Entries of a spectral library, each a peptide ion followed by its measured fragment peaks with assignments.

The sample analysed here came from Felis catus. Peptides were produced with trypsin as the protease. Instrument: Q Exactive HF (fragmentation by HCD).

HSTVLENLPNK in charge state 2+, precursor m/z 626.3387
```
(87.056,20) immonium N
(93.045,24)
(102.056,104) immonium E
(110.072,999) immonium H
(110.080,33)
(120.081,199)
(129.102,258) y1-H2O
(130.087,109) y1-NH3
(136.076,65)
(138.067,23)
(143.118,35)
(147.113,136) y1
(152.082,57)
(165.102,22)
(169.097,21)
(169.133,19)
(173.129,26) internal-TV-CO
(175.120,105)
(179.093,65)
(180.077,30)
(184.074,25)
(197.103,85) a2
(199.180,22)
(201.124,22) internal-TV
(207.088,159) b2-H2O
(212.102,169) internal-PN
(213.087,36)
(215.139,28)
(225.098,341) b2
(226.120,26)
(227.174,25)
(244.130,26) y2-NH3
(246.099,21)
(261.156,150) y2
(308.137,32) b3-H2O
(323.172,31)
(326.143,22) b3
(340.198,36) y3-H2O
(341.182,119) y3-NH3
(357.176,83) internal-LEN
(358.209,523) y3
(359.704,20)
(407.203,31) b4-H2O
(425.213,33) b4
(471.290,30) y4
(475.265,22)
(492.295,71)
(519.186,33)
(538.301,29) b5
(585.330,31) y5
(649.328,22) b6-H2O
(652.326,90)
(667.339,62) b6
(763.367,26) b7-H2O
(781.389,106) b7
(782.371,19)
(793.463,79)
(799.394,133)
(876.458,37) b8-H2O
(894.465,34) b8
(912.470,30)
(926.514,25) y8
(1027.585,25) y9
(1114.625,27) y10
```
Confidence: high, 99%

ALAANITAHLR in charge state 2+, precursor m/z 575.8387
```
(86.097,12) immonium L/I
(110.072,31) immonium H
(129.066,17)
(129.102,71)
(143.118,40)
(157.097,32)
(158.092,16) y1-NH3
(159.077,12)
(171.113,59)
(171.149,999)
(175.119,243) y1
(183.113,37)
(199.144,558)
(200.140,42)
(209.103,18)
(211.144,19)
(212.103,11)
(225.160,17)
(225.196,22)
(228.134,263)
(252.146,31)
(253.191,34)
(256.129,17)
(256.166,30) b3
(270.181,65)
(271.177,23) y2-NH3
(282.181,25)
(295.151,47)
(297.156,12)
(299.171,56)
(299.208,112) a4
(312.178,63)
(324.228,13)
(327.203,201) b4
(327.688,18)
(353.217,16)
(363.206,41)
(366.188,31)
(368.193,18)
(370.245,17)
(381.250,14)
(383.215,82)
(398.236,18)
(398.278,24)
(412.740,14) y7++
(426.273,16)
(441.251,29)
(476.769,33)
(496.299,68) y4
(567.336,74)
(637.344,14)
(654.368,191)
(707.392,18)
(708.381,22)
(725.405,365)
(824.474,50) y7
(881.495,150)
(935.509,21)
(952.532,336)
(1051.599,11)
```
Confidence: fairly high, 95%

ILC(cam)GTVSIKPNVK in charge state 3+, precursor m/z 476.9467
```
(101.072,75)
(102.055,70)
(110.072,52)
(120.081,370)
(127.050,71)
(127.087,63)
(129.102,999) y1-H2O
(130.087,168) y1-NH3
(131.118,142)
(133.043,155) immonium C(cam)
(136.076,115)
(141.102,68)
(143.118,129)
(147.113,251) y1
(155.082,118)
(157.134,69)
(159.077,75)
(169.097,160)
(171.113,102)
(171.149,86)
(172.073,49)
(173.128,88)
(175.119,80)
(177.103,67)
(183.113,114)
(186.087,53)
(186.124,60)
(197.129,106)
(199.147,103)
(199.180,413) a2
(201.124,110)
(212.104,118)
(212.139,85)
(215.140,75)
(218.059,118)
(226.119,172)
(227.175,71) b2
(228.134,73)
(240.135,82) internal-GTV-H2O
(258.144,67) internal-GTV
(271.141,55)
(274.122,68)
(282.181,75)
(294.183,66)
(301.096,164) internal-C(cam)GT-H2O
(311.176,101)
(311.203,93)
(319.107,262) internal-C(cam)GT
(327.167,49)
(339.203,84)
(372.176,53)
(393.247,53) y7++
(439.268,81) y4-H2O
(440.252,63) y4-NH3
(457.278,502) y4
(521.817,56) y10++
(585.373,131) y5
(601.837,73) y11++
(654.366,53)
(698.449,52)
(725.402,94)
(785.489,226) y7
(884.558,87) y8
(1042.628,81) y10
```
Confidence: high, 99%

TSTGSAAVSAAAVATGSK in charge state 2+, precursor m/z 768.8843
```
(110.072,151)
(120.081,182)
(127.051,133)
(129.102,999) y1-H2O
(136.076,259)
(138.055,173)
(143.081,215)
(147.113,264) y1
(155.082,156)
(159.076,187)
(161.092,175) a2
(169.134,132)
(171.076,373) b2-H2O
(171.113,122)
(172.071,145)
(173.055,229)
(173.092,201)
(175.119,303)
(186.124,203)
(189.087,218) b2
(197.129,161)
(198.087,135)
(217.082,166)
(226.119,122)
(228.098,279)
(230.114,198) internal-SAA
(234.145,229) y2
(249.124,131)
(255.108,180)
(272.124,170) b3-H2O
(273.120,125)
(283.139,184)
(287.134,139) internal-GSAA
(291.167,221) y3
(299.136,259)
(301.151,253) internal-SAAA
(302.099,285)
(311.136,126)
(329.144,136) b4-H2O
(332.228,214)
(368.151,190)
(370.172,230)
(382.208,145)
(388.181,142)
(392.214,499) y4
(400.220,248)
(434.261,134)
(447.255,131)
(463.251,531) y5
(471.254,191)
(540.244,160)
(558.254,158) b7-H2O
(562.322,229) y6
(566.367,218)
(633.352,228) y7
(634.281,123)
(704.395,239) y8
(775.428,236) y9
(862.464,793) y10
(889.445,174)
(961.533,414) y11
(1004.469,140)
(1032.572,370) y12
(1103.598,143) y13
```
Confidence: fairly high, 90%

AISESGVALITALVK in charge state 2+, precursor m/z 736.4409
```
(110.072,25)
(120.081,39)
(126.055,80)
(129.103,122) y1-H2O
(130.086,37) y1-NH3
(143.118,23)
(147.113,109) y1
(157.134,999) a2
(171.077,29)
(173.128,114) internal-IS-CO
(185.129,364) b2
(189.087,167) internal-SE-CO
(199.071,39) internal-SE-H2O
(199.180,21)
(201.123,168) internal-IS
(211.143,25)
(217.082,239) internal-SE
(228.134,35) internal-GVA
(244.129,34) internal-SGV
(246.181,90) y2
(252.134,23)
(254.149,105) b3-H2O
(272.160,85) b3
(286.103,76) internal-SES-H2O
(286.140,21)
(286.177,86) internal-ITA
(297.155,21)
(303.412,35)
(304.113,97) internal-SES
(315.165,76) internal-SGVA
(339.203,27)
(341.220,25) internal-GVAL
(343.125,65)
(355.162,23)
(359.266,70) y3
(381.250,31)
(383.191,30) b4-H2O
(385.246,30) internal-TALV
(399.259,94) internal-ALIT
(410.236,23)
(414.160,27)
(426.198,26)
(428.250,81)
(430.301,93) y4
(442.195,32)
(452.286,68)
(470.297,30)
(495.295,22)
(498.331,25)
(513.229,69)
(531.254,29)
(531.347,207) y5
(583.378,63)
(626.311,21) b7-H2O
(644.322,27) b7
(644.435,120) y6
(682.450,22)
(695.412,34)
(757.524,118) y7
(828.555,241) y8
(927.618,38) y9
(984.636,80) y10
(1071.673,99) y11
(1287.743,91) y13
```
Confidence: high, 99%

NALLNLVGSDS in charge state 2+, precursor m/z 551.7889
```
(86.097,999) immonium L/I
(87.056,96) a1
(88.040,374) y1-H2O
(99.056,74)
(106.050,549) y1
(113.071,68)
(117.066,59) internal-GS-CO
(120.081,191)
(127.050,234) internal-GS-H2O
(141.066,131)
(145.061,130) internal-GS
(157.061,101)
(157.097,105) internal-VG
(158.092,571) a2
(166.087,128)
(173.129,117)
(175.071,154)
(175.119,254)
(185.056,136)
(185.128,67) internal-AL
(185.165,74) internal-LV-CO
(186.040,79)
(186.087,415) b2
(199.180,67) internal-LL-CO
(200.139,147) internal-LN-CO
(203.066,795) y2-H2O
(213.160,72) internal-LV
(221.077,741) y2
(227.174,55) internal-LL
(228.134,525) internal-LN
(240.134,125)
(242.077,394) internal-GSD-H2O
(254.149,115)
(260.089,140) internal-GSD
(267.134,74)
(271.175,110) a3
(281.161,86) b3-H2O
(282.145,147) b3-NH3
(290.098,192) y3-H2O
(299.171,758) b3
(303.412,39)
(327.202,160) internal-NLV
(329.110,104)
(341.218,388) internal-LLN
(347.119,352) y4-H2O
(359.154,58) internal-VGSD
(365.131,79) y4
(365.215,55)
(367.236,127)
(395.266,72)
(396.186,78)
(412.252,151) b4
(413.217,56)
(446.189,71) y5-H2O
(454.302,64) internal-LLNL
(464.251,105)
(481.277,84)
(492.245,110)
(509.270,126) b5-NH3
(526.298,153) b5
(594.360,72)
(605.327,83)
(622.356,109) b6-NH3
(639.384,176) b6
```
Confidence: high, 99%